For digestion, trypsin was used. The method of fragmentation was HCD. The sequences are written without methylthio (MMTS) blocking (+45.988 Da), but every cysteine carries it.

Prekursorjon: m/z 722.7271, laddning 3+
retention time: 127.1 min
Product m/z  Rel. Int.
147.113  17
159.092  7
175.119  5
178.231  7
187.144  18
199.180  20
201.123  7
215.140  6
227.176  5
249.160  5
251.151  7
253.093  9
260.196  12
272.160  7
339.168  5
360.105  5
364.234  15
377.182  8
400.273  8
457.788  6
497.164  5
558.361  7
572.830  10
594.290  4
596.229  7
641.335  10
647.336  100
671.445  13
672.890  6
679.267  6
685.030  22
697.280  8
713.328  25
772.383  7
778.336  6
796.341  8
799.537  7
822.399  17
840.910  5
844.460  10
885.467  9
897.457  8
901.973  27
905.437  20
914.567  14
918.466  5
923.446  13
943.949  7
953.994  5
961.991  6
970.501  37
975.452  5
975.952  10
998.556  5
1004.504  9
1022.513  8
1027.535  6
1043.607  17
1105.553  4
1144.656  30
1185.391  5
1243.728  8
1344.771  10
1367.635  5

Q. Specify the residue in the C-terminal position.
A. K = lysine.

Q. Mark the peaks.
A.
147.11,y1
260.20,y2
187.14,y3(2+)
558.36,y5
671.45,y6
799.54,y7
400.27,y7(2+)
914.57,y8
457.79,y8(2+)
1043.61,y9
1144.66,y10
572.83,y10(2+)
1243.73,y11
1344.77,y12
672.89,y12(2+)
844.46,y15(2+)
901.97,y16(2+)
970.50,y17(2+)
647.34,y17(3+)
685.03,y18(3+)
227.18,b2
364.23,b3
594.29,b5
822.40,b7
923.45,b8
1022.51,b9
1367.64,b12
897.46,b16(2+)
953.99,b17(2+)
961.99,y17-NH3(2+)
905.44,b8-H2O
1004.50,b9-H2O
1105.55,b10-H2O
199.18,a2
201.12,VT internal
251.15,LH internal
253.09,HD internal
360.11,DDE internal
497.16,HDDE internal

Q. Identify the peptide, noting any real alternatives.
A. ILHDDEVTVTEDKINALIK (confidence 99%)